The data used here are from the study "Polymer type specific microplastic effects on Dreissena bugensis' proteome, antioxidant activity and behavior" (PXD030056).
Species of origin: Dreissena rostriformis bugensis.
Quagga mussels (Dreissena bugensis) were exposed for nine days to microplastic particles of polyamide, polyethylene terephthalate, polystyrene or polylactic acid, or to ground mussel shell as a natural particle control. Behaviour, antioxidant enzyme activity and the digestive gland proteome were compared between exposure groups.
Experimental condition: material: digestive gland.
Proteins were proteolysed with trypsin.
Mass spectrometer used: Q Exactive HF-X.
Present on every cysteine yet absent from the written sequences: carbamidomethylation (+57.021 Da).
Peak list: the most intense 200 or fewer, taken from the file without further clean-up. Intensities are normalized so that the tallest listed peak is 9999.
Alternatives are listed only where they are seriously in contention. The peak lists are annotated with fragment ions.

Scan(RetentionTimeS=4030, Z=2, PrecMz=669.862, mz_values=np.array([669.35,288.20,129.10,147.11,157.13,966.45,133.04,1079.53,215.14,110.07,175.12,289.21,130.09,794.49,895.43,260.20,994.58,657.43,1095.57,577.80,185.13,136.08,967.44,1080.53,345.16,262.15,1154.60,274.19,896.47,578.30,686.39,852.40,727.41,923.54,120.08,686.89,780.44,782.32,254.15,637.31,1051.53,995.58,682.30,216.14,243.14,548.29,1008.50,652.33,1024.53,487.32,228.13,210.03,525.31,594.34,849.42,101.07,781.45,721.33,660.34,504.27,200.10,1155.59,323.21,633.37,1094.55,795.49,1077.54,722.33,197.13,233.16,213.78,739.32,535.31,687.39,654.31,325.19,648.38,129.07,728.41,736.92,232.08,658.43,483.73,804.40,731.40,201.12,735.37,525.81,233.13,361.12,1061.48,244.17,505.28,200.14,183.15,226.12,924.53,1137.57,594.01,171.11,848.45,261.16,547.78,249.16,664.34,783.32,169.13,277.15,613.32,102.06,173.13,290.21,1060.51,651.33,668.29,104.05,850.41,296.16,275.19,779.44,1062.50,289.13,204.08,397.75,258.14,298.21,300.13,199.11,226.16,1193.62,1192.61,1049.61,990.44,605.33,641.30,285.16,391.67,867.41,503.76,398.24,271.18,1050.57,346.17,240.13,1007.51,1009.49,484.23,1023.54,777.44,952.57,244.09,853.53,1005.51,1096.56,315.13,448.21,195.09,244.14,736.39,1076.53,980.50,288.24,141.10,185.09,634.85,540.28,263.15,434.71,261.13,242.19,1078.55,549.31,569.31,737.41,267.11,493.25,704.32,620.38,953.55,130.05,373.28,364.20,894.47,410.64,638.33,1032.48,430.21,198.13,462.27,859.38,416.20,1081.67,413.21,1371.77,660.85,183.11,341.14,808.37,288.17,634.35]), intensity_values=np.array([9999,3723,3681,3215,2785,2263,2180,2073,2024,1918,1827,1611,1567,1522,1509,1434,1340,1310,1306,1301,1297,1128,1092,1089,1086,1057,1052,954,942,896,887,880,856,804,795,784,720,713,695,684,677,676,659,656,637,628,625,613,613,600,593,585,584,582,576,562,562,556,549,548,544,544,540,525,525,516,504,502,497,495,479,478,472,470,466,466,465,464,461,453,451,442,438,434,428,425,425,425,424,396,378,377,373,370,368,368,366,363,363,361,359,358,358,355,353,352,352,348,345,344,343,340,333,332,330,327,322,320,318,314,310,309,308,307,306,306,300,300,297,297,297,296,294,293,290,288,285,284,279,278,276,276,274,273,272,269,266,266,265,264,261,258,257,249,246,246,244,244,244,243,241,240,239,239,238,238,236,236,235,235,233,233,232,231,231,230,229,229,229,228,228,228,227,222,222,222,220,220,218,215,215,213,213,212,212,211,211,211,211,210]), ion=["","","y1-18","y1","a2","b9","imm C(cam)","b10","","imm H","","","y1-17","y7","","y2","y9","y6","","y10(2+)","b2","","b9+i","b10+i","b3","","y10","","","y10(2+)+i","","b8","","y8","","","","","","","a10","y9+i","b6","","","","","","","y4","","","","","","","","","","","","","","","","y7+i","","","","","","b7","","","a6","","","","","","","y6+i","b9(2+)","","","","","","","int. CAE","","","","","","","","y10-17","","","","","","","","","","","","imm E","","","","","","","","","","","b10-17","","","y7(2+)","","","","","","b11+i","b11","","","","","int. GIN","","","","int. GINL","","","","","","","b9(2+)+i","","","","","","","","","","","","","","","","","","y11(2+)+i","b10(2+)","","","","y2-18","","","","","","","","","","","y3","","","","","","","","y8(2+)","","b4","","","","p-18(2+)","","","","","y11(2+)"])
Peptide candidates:
- ALCAEHGINLIK: 0.99
Modified residues: only the fixed ones; Formula: C58H99N17O17S; Monoisotopic mass: 1337.7126 Da; Explained intensity: 36%; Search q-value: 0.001; Protein match: 40S ribosomal protein S12 (DPMN_089879, A0A9D4KXU1); Residues: 78-89; Measured neutral mass: 1337.709 Da; Termini: one end was not made by the enzyme; Residues whose order the peaks leave open: none